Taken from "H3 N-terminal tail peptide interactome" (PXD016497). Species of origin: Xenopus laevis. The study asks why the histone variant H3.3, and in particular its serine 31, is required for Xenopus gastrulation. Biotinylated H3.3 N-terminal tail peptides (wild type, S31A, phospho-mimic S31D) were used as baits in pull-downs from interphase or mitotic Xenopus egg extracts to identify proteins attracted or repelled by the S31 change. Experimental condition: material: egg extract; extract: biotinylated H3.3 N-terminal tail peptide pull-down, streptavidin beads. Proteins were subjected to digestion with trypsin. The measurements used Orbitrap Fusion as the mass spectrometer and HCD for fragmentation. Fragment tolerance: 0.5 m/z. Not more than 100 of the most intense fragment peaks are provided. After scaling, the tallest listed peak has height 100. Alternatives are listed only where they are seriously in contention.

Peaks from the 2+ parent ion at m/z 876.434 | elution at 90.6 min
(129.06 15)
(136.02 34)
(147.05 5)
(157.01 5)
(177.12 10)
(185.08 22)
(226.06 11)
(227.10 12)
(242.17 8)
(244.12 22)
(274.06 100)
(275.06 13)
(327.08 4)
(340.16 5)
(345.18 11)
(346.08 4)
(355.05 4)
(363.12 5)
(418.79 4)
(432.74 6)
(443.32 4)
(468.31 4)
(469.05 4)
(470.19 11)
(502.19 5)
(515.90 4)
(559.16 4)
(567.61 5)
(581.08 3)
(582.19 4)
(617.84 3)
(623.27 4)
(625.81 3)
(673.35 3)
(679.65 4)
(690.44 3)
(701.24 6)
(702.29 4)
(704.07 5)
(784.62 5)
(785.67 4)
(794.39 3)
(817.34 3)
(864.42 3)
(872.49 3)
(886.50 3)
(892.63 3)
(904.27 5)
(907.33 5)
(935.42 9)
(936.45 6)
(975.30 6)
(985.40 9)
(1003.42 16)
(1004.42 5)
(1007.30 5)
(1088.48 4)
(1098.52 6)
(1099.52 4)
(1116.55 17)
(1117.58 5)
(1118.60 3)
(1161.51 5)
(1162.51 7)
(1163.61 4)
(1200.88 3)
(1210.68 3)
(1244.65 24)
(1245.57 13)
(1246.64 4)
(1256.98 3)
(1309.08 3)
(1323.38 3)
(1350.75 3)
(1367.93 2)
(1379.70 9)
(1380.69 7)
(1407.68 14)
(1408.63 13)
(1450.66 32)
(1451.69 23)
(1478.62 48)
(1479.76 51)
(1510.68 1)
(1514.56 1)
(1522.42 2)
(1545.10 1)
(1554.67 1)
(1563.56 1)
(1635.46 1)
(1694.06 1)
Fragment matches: 136.02 = immonium Y | 177.12 = y2+ | 226.06 = b2-H2O+ | 227.10 = b2-NH3+ | 244.12 = b2+ | 274.06 = y3+ | 327.08 = y4-H2O+ | 345.18 = y4+ | 355.05 = b3-H2O+ | 502.19 = b4-H2O+ | 690.44 = y12++ | 886.50 = b7-H2O+ | 904.27 = b7+ | 985.40 = b8-H2O+ | 1003.42 = b8+ | 1004.42 = b8+ isotope | 1098.52 = b9-H2O+ | 1116.55 = b9+ | 1244.65 = b10+ | 1245.57 = b10+ isotope | 1379.70 = y12+ | 1380.69 = y12+ isotope | 1407.68 = b11+ | 1408.63 = b11+ isotope | 1478.62 = b12+ | 1479.76 = b12+ isotope
Candidates, best first:
  ENEFDRLVLQYAPSA, probability 99%
Modified residues: none | Chemical formula: C78H118N20O26 | Intensity explained: 57% | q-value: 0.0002 | Protein: Coatomer subunit epsilon (cope.L, A0A1L8HXP4) | Stretches of unproven order: E1-N2, F4-L7, S14-A15